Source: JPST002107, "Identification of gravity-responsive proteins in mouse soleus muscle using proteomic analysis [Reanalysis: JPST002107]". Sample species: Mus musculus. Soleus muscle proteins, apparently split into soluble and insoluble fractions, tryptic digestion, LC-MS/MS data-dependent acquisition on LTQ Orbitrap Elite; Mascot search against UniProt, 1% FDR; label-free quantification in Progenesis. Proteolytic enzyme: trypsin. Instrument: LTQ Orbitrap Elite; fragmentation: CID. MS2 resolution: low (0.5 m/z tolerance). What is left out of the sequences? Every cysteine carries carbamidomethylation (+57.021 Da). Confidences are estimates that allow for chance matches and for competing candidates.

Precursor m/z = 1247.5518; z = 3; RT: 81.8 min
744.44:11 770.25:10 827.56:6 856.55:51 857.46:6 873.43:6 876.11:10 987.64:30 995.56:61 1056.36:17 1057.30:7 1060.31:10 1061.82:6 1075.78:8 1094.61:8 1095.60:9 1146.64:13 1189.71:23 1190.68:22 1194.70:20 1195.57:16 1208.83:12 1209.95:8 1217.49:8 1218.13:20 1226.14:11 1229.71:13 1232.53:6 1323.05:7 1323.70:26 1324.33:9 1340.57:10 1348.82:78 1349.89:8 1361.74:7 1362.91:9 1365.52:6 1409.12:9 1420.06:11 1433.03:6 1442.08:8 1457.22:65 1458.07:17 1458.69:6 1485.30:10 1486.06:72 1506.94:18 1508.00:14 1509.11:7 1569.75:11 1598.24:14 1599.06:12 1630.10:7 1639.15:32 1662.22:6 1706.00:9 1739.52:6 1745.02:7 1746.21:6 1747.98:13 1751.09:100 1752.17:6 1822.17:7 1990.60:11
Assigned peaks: no assignments
First choice: no peptide assigned
Observed mass: 3739.634 Da